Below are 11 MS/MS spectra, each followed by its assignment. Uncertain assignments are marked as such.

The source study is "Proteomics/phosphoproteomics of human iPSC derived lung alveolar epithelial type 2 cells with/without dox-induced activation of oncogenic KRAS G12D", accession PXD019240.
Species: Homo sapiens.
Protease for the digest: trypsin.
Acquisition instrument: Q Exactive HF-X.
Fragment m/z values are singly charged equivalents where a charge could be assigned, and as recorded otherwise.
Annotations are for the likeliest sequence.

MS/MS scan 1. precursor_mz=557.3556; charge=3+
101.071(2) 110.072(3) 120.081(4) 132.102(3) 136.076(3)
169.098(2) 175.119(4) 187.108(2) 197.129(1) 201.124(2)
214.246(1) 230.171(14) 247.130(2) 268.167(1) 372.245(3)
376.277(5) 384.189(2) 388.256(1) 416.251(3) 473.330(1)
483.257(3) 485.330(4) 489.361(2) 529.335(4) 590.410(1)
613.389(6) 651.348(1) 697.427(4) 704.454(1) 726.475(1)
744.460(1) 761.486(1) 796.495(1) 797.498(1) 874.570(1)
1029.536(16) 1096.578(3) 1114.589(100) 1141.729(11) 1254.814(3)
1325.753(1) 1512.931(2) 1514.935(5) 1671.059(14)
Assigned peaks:
- 175.119: y1
- 761.486: y5
- 874.570: y6
- 1141.729: y9
- 1254.814: y10
- 416.251: b1
- 529.335: b2
- 697.427: b4
- 796.495: b5
- 744.460: y5-NH3
- 372.245: y5-H2O²⁺
- 388.256: a1
- 230.171: tag ion
What it could be: {"(+229.16)-WLPAVIAASK(+229.16)R": 0.99}
Intensity explained: 21%
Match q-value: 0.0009
Source protein: Ubiquitin-like modifier-activating enzyme ATG7 (ATG7, O95352)
Protein positions: 482-492
Species: Homo sapiens

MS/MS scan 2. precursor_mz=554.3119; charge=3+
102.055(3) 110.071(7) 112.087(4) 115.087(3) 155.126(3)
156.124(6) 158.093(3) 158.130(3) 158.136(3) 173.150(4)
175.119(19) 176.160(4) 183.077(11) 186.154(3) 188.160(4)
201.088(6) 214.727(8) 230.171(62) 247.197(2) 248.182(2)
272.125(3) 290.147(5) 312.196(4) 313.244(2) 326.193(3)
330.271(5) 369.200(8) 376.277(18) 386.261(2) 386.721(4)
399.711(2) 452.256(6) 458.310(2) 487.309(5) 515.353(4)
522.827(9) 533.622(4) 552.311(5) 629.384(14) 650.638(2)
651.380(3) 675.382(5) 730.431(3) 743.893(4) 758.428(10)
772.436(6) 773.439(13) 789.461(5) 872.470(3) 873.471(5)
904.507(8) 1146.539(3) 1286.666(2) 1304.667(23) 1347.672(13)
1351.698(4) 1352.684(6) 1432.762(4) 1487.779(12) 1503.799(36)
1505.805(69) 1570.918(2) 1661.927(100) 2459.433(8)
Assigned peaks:
- 376.277: y1
- 789.461: y4
- 452.256: y5²⁺
- 201.088: b2
- 272.125: b3
- 629.384: b4
- 758.428: b5
- 872.470: b6
- 515.353: y2-NH3
- 675.382: y3-NH3
- 772.436: y4-NH3
- 386.721: y4-NH3²⁺
- 183.077: b2-H2O
- 102.055: a1
- 730.431: a5
- 112.087: Imm-R-NH3
- 230.171: tag ion
What it could be: {"(+42.01)-SAAK(+229.16)ENPC(+57.02)RK(+229.16)": 0.99}
Intensity explained: 27%
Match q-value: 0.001
Source protein: Myosin phosphatase Rho-interacting protein (MPRIP, Q6WCQ1)
Protein positions: 2-11
Species: Homo sapiens

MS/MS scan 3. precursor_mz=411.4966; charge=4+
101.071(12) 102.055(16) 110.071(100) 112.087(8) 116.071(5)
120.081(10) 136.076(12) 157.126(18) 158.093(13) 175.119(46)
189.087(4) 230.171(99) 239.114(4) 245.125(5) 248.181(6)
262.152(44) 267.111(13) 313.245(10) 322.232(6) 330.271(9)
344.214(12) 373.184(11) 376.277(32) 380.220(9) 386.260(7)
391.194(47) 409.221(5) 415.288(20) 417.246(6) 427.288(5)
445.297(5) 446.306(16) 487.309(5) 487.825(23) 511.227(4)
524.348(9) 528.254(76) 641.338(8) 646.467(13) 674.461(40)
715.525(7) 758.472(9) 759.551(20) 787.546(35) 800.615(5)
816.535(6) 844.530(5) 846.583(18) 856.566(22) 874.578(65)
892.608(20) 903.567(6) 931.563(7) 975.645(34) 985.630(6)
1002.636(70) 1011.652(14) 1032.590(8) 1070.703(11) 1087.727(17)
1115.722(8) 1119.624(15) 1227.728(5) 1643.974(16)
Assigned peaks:
- 175.119: y1
- 262.152: y2
- 391.194: y3
- 528.254: y4
- 641.338: y5
- 674.461: b2
- 787.546: b3
- 874.578: b4
- 1002.636: b5
- 1115.722: b6
- 158.093: y1-NH3
- 245.125: y2-NH3
- 373.184: y3-H2O
- 511.227: y4-NH3
- 856.566: b4-H2O
- 646.467: a2
- 759.551: a3
- 846.583: a4
- 1087.727: a6
- 239.114: internal-HE-CO
- 267.111: internal-HE
- 101.071: Imm-Q
- 102.055: Imm-E
- 110.071: Imm-H
- 112.087: Imm-R-NH3
- 230.171: tag ion
What it could be: {"(+229.16)-SK(+229.16)LSQLHESR": 0.99}
Intensity explained: 67%
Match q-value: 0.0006
Source protein: Epidermal growth factor receptor substrate 15-like 1 (EPS15L1, Q9UBC2)
Protein positions: 545-554
Species: Homo sapiens

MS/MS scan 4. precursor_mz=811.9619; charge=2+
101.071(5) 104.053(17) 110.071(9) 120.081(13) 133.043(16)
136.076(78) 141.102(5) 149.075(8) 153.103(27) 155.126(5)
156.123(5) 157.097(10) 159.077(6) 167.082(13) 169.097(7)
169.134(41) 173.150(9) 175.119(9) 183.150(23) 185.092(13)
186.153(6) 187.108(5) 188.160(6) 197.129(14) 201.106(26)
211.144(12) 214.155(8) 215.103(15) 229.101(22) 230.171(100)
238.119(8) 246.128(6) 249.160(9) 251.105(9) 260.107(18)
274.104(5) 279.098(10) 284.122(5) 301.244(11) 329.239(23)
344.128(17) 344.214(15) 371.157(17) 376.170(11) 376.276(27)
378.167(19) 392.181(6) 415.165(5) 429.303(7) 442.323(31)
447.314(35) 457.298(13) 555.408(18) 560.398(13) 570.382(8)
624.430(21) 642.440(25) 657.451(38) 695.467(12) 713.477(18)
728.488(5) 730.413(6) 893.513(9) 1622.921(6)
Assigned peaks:
- 376.276: y1
- 893.513: y5
- 344.214: b1
- 457.298: b2
- 570.382: b3
- 730.413: b4
- 429.303: a2
- 1622.921: precursor
- 120.081: Imm-F
- 133.043: Imm-C(cam)
- 230.171: tag ion
What it could be: {"(+229.16)-NLLC(+57.02)PFC(+57.02)LK(+229.16)": 0.90}
Intensity explained: 21%
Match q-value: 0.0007

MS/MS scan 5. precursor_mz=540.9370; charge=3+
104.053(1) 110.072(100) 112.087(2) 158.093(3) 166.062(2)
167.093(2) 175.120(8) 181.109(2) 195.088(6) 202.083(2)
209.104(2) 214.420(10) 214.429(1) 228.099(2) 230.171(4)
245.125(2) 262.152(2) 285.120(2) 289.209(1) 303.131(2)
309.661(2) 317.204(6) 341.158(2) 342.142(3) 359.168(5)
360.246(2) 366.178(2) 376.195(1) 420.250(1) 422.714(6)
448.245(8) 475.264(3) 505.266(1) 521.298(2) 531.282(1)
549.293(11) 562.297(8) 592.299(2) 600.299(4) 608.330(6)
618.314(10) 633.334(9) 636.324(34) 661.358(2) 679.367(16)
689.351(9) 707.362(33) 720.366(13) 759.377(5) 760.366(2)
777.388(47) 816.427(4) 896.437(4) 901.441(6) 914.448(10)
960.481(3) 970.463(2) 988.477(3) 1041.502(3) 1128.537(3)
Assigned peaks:
- 175.120: y1
- 262.152: y2
- 376.195: y3
- 475.264: y4
- 562.297: y5
- 633.334: y6
- 720.366: y7
- 777.388: y8
- 914.448: y9
- 317.204: b1
- 448.245: b2
- 549.293: b3
- 636.324: b4
- 707.362: b5
- 422.714: b6²⁺
- 901.441: b7
- 988.477: b8
- 158.093: y1-NH3
- 245.125: y2-NH3
- 359.168: y3-NH3
- 759.377: y8-H2O
- 760.366: y8-NH3
- 896.437: y9-H2O
- 531.282: b3-H2O
- 618.314: b4-H2O
- 689.351: b5-H2O
- 970.463: b8-H2O
- 1041.502: b9-H2O
- 1128.537: b10-H2O
- 289.209: a1
- 420.250: a2
- 521.298: a3
- 608.330: a4
- 679.367: a5
- 960.481: a8
- 167.093: internal-HG-CO
- 181.109: internal-AH-CO
- 195.088: internal-HG
- 202.083: internal-NS
- 209.104: internal-AH
- 303.131: internal-GSAS
- 104.053: Imm-M
- 110.072: Imm-H
- 112.087: Imm-R-NH3
- 230.171: tag ion
What it could be: {"(+229.16)-SMTSAHGSASVNSR": 0.99}
Intensity explained: 91%
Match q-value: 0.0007
Source protein: Centrosomal protein of 170 kDa (CEP170, Q5SW79)
Protein positions: 1216-1229
Species: Homo sapiens

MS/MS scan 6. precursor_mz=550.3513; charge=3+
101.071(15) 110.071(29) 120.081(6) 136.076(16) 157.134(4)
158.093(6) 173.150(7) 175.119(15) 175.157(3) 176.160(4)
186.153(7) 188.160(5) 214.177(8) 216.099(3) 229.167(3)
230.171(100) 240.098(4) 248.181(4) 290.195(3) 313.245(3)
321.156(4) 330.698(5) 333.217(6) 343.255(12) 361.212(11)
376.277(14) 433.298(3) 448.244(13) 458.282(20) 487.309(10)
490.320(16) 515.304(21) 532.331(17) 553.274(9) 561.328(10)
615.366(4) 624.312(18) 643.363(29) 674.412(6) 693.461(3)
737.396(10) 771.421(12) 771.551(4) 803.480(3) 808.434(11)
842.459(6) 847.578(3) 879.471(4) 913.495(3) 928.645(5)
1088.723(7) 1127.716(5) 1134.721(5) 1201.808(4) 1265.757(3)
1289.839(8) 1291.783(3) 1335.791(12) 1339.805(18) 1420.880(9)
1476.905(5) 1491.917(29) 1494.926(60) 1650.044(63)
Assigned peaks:
- 376.277: y1
- 433.298: y2
- 490.320: y3
- 847.578: y4
- 1088.723: y6
- 1201.808: y7
- 361.212: b1
- 448.244: b2
- 561.328: b3
- 674.412: b4
- 333.217: a1
- 101.071: Imm-Q
- 230.171: tag ion
What it could be: {"(+229.16)-MSILQK(+229.16)GGK(+229.16)": 0.90}
Intensity explained: 27%
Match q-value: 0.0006
Source protein: Probable ATP-dependent RNA helicase DDX10 (DDX10, Q13206)
Protein positions: 556-564
Species: Homo sapiens

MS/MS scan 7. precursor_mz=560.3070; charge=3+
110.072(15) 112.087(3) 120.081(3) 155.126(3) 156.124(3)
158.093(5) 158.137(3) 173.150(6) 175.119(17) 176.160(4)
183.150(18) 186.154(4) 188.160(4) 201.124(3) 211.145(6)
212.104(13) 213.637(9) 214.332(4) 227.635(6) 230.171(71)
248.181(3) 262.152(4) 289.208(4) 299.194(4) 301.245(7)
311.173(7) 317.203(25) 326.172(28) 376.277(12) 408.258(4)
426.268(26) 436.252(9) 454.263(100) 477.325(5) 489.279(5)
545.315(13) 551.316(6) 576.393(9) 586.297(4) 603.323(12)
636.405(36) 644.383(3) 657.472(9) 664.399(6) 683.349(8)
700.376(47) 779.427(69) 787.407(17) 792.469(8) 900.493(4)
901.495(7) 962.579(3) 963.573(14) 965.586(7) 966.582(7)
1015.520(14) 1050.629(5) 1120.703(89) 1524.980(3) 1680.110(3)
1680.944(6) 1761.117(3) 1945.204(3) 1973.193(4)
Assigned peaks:
- 175.119: y1
- 262.152: y2
- 489.279: y4
- 603.323: y5
- 700.376: y6
- 787.407: y7
- 900.493: y8
- 1015.520: y9
- 317.203: b1
- 454.263: b2
- 227.635: b2²⁺
- 551.316: b3
- 664.399: b4
- 779.427: b5
- 158.093: y1-NH3
- 586.297: y5-NH3
- 683.349: y6-NH3
- 436.252: b2-H2O
- 289.208: a1
- 426.268: a2
- 636.405: a4
- 183.150: internal-PL-CO
- 201.124: internal-LS
- 211.145: internal-PL
- 212.104: internal-PN
- 311.173: internal-PNV
- 326.172: internal-PLD
- 110.072: Imm-H
- 112.087: Imm-R-NH3
- 230.171: tag ion
What it could be: {"(+229.16)-SHPLDLSPNVQSR": 0.99}
Intensity explained: 68%
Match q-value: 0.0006
Source protein: Arf-GAP with SH3 domain, ANK repeat and PH domain-containing protein 1 (ASAP1, Q9ULH1)
Protein positions: 1021-1033
Species: Homo sapiens

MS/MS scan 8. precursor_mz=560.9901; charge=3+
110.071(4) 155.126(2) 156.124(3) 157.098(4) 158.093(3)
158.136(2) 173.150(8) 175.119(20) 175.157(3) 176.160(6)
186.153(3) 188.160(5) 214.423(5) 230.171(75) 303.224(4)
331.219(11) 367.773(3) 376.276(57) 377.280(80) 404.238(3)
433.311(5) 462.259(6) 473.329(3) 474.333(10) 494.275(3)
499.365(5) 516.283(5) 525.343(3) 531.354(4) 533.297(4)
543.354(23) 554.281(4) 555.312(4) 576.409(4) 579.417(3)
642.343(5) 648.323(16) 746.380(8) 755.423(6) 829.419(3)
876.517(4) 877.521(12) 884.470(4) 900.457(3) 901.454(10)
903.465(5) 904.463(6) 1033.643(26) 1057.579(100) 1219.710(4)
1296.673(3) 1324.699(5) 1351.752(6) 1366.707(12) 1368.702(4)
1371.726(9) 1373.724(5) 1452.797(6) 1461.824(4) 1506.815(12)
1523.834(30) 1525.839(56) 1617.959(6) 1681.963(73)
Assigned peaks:
- 376.276: y1
- 1033.643: y5
- 1219.710: y7
- 331.219: b1
- 462.259: b2
- 533.297: b3
- 648.323: b4
- 303.224: a1
- 555.312: precursor-NH3³⁺
- 230.171: tag ion
What it could be: {"(+229.16)-TMADGNEK(+229.16)K(+229.16)": 0.98}
Intensity explained: 25%
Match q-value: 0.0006
Source protein: 14-3-3 protein eta (YWHAH, Q04917)
Protein positions: 70-78
Species: Homo sapiens

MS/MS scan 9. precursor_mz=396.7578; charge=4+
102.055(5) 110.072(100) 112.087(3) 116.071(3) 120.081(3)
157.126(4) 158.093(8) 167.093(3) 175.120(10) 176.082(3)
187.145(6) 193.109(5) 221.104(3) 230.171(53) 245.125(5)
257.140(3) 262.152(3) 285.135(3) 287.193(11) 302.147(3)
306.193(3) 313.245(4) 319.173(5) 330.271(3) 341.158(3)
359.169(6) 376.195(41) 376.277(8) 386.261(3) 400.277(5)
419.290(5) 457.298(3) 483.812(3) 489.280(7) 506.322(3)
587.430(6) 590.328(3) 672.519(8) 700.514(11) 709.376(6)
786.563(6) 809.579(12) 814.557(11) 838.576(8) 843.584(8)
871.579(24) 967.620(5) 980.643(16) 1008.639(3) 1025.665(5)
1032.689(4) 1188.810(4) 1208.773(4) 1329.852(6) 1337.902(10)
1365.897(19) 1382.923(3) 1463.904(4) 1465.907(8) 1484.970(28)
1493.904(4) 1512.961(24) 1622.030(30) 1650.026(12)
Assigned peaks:
- 376.277: y1
- 587.430: b1
- 700.514: b2
- 419.290: b3²⁺
- 483.812: b4²⁺
- 672.519: a2
- 809.579: a3
- 102.055: Imm-E
- 110.072: Imm-H
- 230.171: tag ion
What it could be: {"(+229.16)-K(+229.16)LHELEK(+229.16)": 0.55, "(+229.16)-K(+229.16)IHELEK(+229.16)": 0.40}

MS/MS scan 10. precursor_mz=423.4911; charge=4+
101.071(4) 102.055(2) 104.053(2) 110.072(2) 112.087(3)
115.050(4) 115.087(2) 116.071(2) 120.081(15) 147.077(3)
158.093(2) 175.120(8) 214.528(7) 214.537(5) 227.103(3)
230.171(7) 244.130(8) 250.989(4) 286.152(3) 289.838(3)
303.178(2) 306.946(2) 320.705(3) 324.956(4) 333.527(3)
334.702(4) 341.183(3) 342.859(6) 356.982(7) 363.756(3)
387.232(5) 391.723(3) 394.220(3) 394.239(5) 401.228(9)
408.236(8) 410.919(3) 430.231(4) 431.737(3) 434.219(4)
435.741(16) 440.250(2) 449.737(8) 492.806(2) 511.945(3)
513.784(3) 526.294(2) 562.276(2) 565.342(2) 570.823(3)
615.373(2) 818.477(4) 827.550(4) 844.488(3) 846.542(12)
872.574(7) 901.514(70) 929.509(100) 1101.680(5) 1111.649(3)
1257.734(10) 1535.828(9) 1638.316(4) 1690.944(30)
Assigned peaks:
- 175.120: y1
- 303.178: y2
- 434.219: y3
- 562.276: y4
- 872.574: b3
- 565.342: b5²⁺
- 1257.734: b6
- 158.093: y1-NH3
- 286.152: y2-NH3
- 363.756: b2-NH3²⁺
- 1690.944: precursor
- 101.071: Imm-Q
- 102.055: Imm-E
- 104.053: Imm-M
- 112.087: Imm-R-NH3
- 230.171: tag ion
What it could be: {"(+229.16)-RK(+229.16)EQEQMQR": 0.90}
Intensity explained: 19%
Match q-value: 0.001
Source protein: Neurabin-1 (PPP1R9A, Q9ULJ8)
Protein positions: 1071-1079
Species: Homo sapiens

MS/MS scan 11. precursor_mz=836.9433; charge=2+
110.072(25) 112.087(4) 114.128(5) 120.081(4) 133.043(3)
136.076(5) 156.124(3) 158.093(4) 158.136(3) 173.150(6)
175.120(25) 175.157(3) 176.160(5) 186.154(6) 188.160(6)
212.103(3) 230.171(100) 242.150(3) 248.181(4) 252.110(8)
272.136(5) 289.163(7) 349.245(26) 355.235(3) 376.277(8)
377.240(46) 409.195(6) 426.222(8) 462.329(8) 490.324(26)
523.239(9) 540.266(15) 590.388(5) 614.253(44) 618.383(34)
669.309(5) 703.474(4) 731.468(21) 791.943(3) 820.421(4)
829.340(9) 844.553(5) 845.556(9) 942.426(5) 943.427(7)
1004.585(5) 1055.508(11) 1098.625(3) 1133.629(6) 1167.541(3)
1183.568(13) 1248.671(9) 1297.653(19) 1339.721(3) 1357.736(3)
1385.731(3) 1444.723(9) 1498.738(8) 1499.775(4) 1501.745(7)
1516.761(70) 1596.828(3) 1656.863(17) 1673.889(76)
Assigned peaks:
- 175.120: y1
- 289.163: y2
- 426.222: y3
- 540.266: y4
- 669.309: y5
- 829.340: y6
- 942.426: y7
- 1055.508: y8
- 1183.568: y9
- 377.240: b1
- 490.324: b2
- 618.383: b3
- 731.468: b4
- 844.553: b5
- 1004.585: b6
- 1133.629: b7
- 158.093: y1-NH3
- 272.136: y2-NH3
- 409.195: y3-NH3
- 523.239: y4-NH3
- 349.245: a1
- 462.329: a2
- 590.388: a3
- 703.474: a4
- 242.150: internal-LQ
- 252.110: internal-NH
- 355.235: internal-LQL
- 110.072: Imm-H
- 112.087: Imm-R-NH3
- 120.081: Imm-F
- 133.043: Imm-C(cam)
- 230.171: tag ion
What it could be: {"(+229.16)-FLQLLC(+57.02)ENHNR": 0.99}
Intensity explained: 56%
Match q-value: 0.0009